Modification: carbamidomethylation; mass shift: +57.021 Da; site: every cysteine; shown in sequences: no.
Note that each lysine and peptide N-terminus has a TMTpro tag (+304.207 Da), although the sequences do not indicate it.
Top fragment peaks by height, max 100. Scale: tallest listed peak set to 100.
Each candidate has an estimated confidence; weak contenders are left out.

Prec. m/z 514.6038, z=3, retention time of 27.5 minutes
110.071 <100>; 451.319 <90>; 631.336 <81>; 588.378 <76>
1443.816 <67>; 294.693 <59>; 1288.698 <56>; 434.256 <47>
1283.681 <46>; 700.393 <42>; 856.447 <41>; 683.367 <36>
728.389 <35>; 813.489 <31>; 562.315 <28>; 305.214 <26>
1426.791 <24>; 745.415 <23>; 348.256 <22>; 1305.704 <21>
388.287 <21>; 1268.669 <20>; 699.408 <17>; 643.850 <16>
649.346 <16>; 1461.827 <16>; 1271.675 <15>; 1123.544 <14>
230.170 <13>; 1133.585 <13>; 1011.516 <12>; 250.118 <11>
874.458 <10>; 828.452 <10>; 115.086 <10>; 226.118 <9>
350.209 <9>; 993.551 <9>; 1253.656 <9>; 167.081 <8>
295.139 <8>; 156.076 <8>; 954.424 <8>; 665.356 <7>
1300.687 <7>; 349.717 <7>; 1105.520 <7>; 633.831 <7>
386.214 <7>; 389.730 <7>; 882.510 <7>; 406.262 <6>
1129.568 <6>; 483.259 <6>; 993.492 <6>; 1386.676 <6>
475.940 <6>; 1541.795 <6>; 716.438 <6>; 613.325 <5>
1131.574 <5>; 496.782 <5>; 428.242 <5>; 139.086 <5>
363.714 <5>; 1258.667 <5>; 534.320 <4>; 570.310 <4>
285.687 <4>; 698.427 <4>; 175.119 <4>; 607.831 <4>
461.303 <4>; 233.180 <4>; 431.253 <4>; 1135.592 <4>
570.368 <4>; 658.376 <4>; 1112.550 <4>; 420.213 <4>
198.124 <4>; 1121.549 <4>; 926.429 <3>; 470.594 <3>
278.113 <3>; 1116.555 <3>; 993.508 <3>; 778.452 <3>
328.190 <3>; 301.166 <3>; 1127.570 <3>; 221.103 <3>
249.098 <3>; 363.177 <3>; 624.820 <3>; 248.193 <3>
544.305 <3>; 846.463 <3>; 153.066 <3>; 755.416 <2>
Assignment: EQS[Phospho]PQHK
Est. probability: 99%
Modifications: phosphorylation on S3
Theoretical neutral mass: 1540.7896 Da
Share of listed intensity explained: 48%
Cleavages seen: 6 of 6
Source protein: Leucine zipper protein 1 (Luzp1, Q9ESV1)
Position in protein: 393-399
Neutral mass: 1540.790 Da
Stretches of unproven order: none
Peak assignments:
- 110.071: imm H
- 198.124: int PQ-CO
- 226.118: int PQ
- 294.693: y2++
- 305.214: tag ion
- 350.209: y3-NH3++
- 363.177: int PQH
- 406.262: a1
- 434.256: b1
- 451.319: y1
- 534.320: a2
- 544.305: b2-H2O
- 562.315: b2
- 570.368: y2-H2O
- 588.378: y2
- 631.336: b3-H3PO4
- 698.427: y3-H2O
- 699.408: y3-NH3
- 716.438: y3
- 728.389: b4-H3PO4
- 813.489: y4
- 856.447: b5-H3PO4
- 882.510: y5-H3PO4
- 926.429: a5
- 954.424: b5
- 993.508: b6-H3PO4
- 1541.795: p

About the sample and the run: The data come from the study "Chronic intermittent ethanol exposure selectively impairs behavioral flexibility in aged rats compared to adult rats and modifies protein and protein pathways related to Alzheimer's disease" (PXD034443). The sample under study is from Rattus norvegicus. Proteolysis: trypsin. The data come from Q Exactive HF.